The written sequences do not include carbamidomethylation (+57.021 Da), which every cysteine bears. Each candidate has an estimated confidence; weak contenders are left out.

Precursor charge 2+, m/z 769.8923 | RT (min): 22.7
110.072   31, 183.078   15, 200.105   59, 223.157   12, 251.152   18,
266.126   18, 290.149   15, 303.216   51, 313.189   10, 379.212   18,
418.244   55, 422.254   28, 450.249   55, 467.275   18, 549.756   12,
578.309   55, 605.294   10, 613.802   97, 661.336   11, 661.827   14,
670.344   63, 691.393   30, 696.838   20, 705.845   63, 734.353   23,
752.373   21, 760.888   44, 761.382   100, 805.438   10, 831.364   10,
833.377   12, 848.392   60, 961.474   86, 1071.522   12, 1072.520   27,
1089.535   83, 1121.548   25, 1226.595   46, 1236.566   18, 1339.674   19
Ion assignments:
303.216 → y2 +RK
418.244 → y3 +D
734.353 → y6 +SND
848.392 → y7 +N
961.474 → y8 +I
1089.535 → y9 +Q
1226.595 → y10 +H
613.802 → y10^2+
1339.674 → y11 +L
670.344 → y11^2+
200.105 → b2 +AQ
313.189 → b3 +L
450.249 → b4 +H
578.309 → b5 +Q
691.393 → b6 +I
805.438 → b7 +N
1121.548 → b10 +SND
1236.566 → b11 +D
696.838 → b12^2+ +R
831.364 → y7-17
1071.522 → y9-18
1072.520 → y9-17
605.294 → y10-17^2+
661.336 → y11-18^2+
661.827 → y11-17^2+
183.078 → b2-17
422.254 → a4
760.888 → parent-18^2+
761.382 → parent-17^2+
223.157 → internal LH-28
251.152 → internal LH
266.126 → internal HQ
379.212 → internal QLH
110.072 → imm(H)
Leading candidate: AQLHQINSNDDRK (very high, 99%)
Mods: none
Chemical formula: C62H103N23O23
Error: +6.7 ppm
Bond coverage: 9 of 12

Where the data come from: Sample origin: Homo sapiens. Proteolysis: trypsin. Fragmentation used: HCD.